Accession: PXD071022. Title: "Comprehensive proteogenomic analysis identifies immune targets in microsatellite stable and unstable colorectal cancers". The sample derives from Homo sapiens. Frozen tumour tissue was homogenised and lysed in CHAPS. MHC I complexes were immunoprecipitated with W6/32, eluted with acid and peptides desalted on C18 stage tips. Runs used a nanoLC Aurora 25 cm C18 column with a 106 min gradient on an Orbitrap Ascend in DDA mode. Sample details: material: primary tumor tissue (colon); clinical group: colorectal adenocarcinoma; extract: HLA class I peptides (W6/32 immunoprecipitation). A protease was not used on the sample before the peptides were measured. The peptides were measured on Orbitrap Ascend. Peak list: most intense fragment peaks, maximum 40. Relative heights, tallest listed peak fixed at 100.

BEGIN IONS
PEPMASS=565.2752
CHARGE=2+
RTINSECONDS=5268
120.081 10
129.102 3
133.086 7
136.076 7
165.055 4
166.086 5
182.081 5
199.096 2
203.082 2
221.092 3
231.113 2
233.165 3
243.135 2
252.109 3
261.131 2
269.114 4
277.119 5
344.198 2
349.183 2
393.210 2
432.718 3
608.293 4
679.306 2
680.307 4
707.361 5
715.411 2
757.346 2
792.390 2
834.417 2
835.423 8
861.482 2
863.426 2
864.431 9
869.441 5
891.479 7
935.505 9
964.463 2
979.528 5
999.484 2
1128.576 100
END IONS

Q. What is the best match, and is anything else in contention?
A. NHIGWVQEF
Probability: 99%
Lower-ranked matches: none close

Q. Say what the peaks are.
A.
- 166.086: y1
- 252.109: b2
- 608.293: b5
- 707.361: b6
- 835.423: b7
- 964.463: b8
- 277.119: y2-H2O
- 120.081: Imm-F

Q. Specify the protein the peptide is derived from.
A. Formin-like protein 1 (FMNL1, O95466), residues 131 to 139.

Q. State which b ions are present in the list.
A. b2, b5, b6, b7 and b8.

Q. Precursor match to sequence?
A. Theoretical m/z = 565.2749, thus error = +0.5 ppm.